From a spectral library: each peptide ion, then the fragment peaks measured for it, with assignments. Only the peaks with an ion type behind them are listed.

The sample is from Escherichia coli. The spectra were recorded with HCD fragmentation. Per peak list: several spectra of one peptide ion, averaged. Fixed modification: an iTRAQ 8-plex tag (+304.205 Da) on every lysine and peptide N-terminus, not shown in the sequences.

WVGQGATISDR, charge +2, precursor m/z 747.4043
158.093 144 y1-NH3
175.120 999 y1
305.210 178 intact tag
360.190 116 y7²⁺
377.176 55 y3
463.297 161 a1
491.292 352 b1
590.361 128 b2
719.371 96 y7
904.453 369 y9
1003.522 424 y10
Posterior probability: 0.99

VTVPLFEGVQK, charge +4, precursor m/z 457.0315
101.072 203 immonium Q
102.056 226 immonium E
305.211 412 intact tag
334.142 156 int FEG
358.215 60 int PLF
404.281 485 b1
451.320 999 y1
487.258 75 int PLFE
487.320 610 b2-H2O
505.330 326 b2
562.348 228 y2-NH3
579.373 87 y2
586.384 168 b3-H2O
604.391 281 b3
735.469 71 y4
1011.579 66 y6
Posterior probability: 0.99

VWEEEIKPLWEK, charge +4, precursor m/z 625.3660
102.056 642 immonium E
159.092 858 immonium W
305.210 542 intact tag
376.286 83 a1
397.225 60 int PLW
404.279 999 b1
451.317 726 y1
488.792 85 y5²⁺
562.354 172 y2-H2O
580.360 338 y2
590.359 298 b2
704.941 97 y6²⁺
719.402 269 b3
761.939 282 b7²⁺
766.441 340 y3
848.445 193 b4
879.523 59 y4
976.583 308 y5
1090.579 72 b6
Posterior probability: 0.99

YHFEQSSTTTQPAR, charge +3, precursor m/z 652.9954
101.072 133 immonium Q
102.056 29 immonium E
110.072 999 immonium H
141.103 88 int PA-CO
158.093 58 y1-NH3
169.097 29 int PA
175.120 305 y1
249.125 62 int FE-CO
257.140 36 int HF-CO
277.119 51 int FE
285.136 38 int HF
303.170 591 b2²⁺
305.210 120 intact tag
326.183 160 y3-NH3
343.210 174 y3
376.705 180 b3²⁺
440.280 193 a1
441.227 214 b4²⁺
468.275 712 b1
471.270 41 y4
505.255 98 b5²⁺
572.318 92 y5
577.339 105 a2
605.334 296 b2
673.365 102 y6
774.413 110 y7
861.444 156 y8
881.440 52 b4
948.477 217 y9
1059.511 58 y10-NH3
1076.537 119 y10
1205.580 105 y11
1352.639 52 y12
Posterior probability: 0.99